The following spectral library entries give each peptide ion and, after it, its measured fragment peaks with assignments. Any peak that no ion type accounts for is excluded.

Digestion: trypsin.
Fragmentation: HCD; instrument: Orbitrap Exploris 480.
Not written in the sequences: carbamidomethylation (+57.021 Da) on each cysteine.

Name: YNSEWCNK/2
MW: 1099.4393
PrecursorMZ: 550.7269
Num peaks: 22
129.102 45 y1-18
130.086 8 y1-17
133.043 5 imm. C(cam)
136.075 100 imm. Y
147.112 15 y1
159.092 11 imm. W
244.129 4 y2-17
250.118 6 a2
261.087 7 b2-17
261.156 10 y2
278.113 7 b2
331.123 2 internal NSE
403.166 3 y6-18^2
404.160 5 y3-17
421.186 13 y3
542.218 5 p-17^2
590.235 2 y4-17
607.263 13 y4
736.310 3 y5
823.339 13 y6
920.354 3 y7-17
937.379 7 y7
Probability correct: 0.99

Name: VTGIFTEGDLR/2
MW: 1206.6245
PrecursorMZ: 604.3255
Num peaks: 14
120.080 100 imm. F
158.092 8 y1-17
173.128 45 a2
175.118 66 y1
183.112 20 b2-18
201.122 54 b2
240.133 25 b3-18
258.143 12 b3
288.201 30 y2
460.248 7 y4
690.338 20 y6
837.405 45 y7
1007.508 32 y9
1108.554 9 y10
Probability correct: 0.90

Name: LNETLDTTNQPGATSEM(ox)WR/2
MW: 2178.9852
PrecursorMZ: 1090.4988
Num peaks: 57
175.118 9 y1
211.107 4 b2-17
226.081 3 internal NE-18
228.133 19 b2
244.091 8 internal NE
327.126 10 internal NET-18
330.165 3 internal TLD
340.150 3 b3-17
345.137 8 internal NET
357.174 12 b3
361.198 5 y2
440.211 14 b4-18
441.197 8 b4-17
444.233 4 y3-64
458.221 12 b4
508.235 5 y3
553.299 5 b5-18
571.307 5 b5
637.275 4 y4
660.311 4 y5-64
668.327 3 b6-18
686.336 5 b6
724.307 8 y5
769.379 3 b7-18
770.363 4 b7-17
787.373 3 b7
825.353 14 y6
870.407 3 b8-18
888.432 3 b8
889.416 3 y8-64
896.393 4 y7
953.404 6 y8
984.465 4 b9-18
986.463 63 y9-64
1032.458 3 y9-18
1033.451 4 y9-17
1050.461 100 y9
1058.493 2 p-64^2
1058.998 5 p-64^2 13C
1081.998 3 p-17^2
1112.521 3 b10-18
1113.516 4 b10-17
1130.529 6 b10
1161.506 4 y10-17
1178.520 13 y10
1228.560 13 y11-64
1275.554 4 y11-17
1292.561 15 y11
1376.593 3 y12-17
1393.625 11 y12
1430.660 11 y13-64
1477.626 3 y13-17
1494.667 10 y13
1545.685 13 y14-64
1592.663 3 y14-17
1609.684 14 y14
1722.782 4 y15
Probability correct: 0.99

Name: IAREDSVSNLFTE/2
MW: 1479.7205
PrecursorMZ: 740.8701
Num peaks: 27
120.080 100 imm. F
130.049 6 y1-18
148.059 33 y1
157.132 6 a2
185.128 6 b2
231.093 13 y2-18
249.109 67 y2
315.164 7 internal SNL
378.162 15 y3-18
396.172 7 y3
477.730 10 b9-18^2
486.738 10 b9^2
585.298 12 b5
672.327 9 b6
743.401 9 a7
771.391 20 b7
840.418 12 b8-18
841.403 6 b8-17
858.423 14 b8
944.470 8 a9
954.450 5 b9-18
955.449 8 b9-17
972.466 97 b9
1057.555 54 a10
1085.549 63 b10
1204.620 33 a11
1232.620 37 b11
Probability correct: 0.99

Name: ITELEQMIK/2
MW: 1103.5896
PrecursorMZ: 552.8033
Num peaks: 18
129.101 100 y1-18
130.085 27 y1-17
147.112 54 y1
187.143 70 a2
197.127 43 b2-18
215.138 47 b2
260.195 16 y2
326.168 14 b3-18
371.190 9 internal LEQ
391.236 14 y3
500.231 8 internal ELEQ
519.293 13 y4
630.323 6 y5-18
648.337 25 y5
761.418 35 y6
872.444 10 y7-18
890.458 51 y7
991.505 56 y8
Probability correct: 0.99

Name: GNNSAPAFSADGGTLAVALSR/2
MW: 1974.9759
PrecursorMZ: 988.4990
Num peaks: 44
120.080 15 imm. F
141.101 10 internal AP-28
157.132 4 internal LA-28
169.096 20 internal AP
171.112 5 internal AV
172.070 8 b2
175.117 14 y1
185.126 6 internal LA
197.127 5 internal TL-18
201.122 4 internal LS
202.081 5 internal NS
215.138 4 internal TL
229.092 5 internal NN
242.149 4 internal AVA
262.149 7 y2
269.086 4 b3-17
286.109 4 b3
301.113 5 internal ADGG
316.162 9 internal PAF
355.132 7 b4-18
373.143 6 b4
375.233 4 y3
403.193 6 internal PAFS
426.168 13 b5-18
427.158 4 b5-17
444.179 6 b5
446.269 15 y4
545.335 6 y5
589.260 6 internal PAFSAD
616.369 6 y6
742.306 4 b8-17
766.907 10 y16^2
887.510 4 y9
944.554 33 y10
979.477 4 p-18^2
1042.546 4 y11-17
1059.563 22 y11
1130.601 20 y12
1217.639 41 y13
1364.705 22 y14
1435.728 9 y15
1514.774 4 y16-18
1515.758 4 y16-17
1532.795 100 y16
Probability correct: 0.99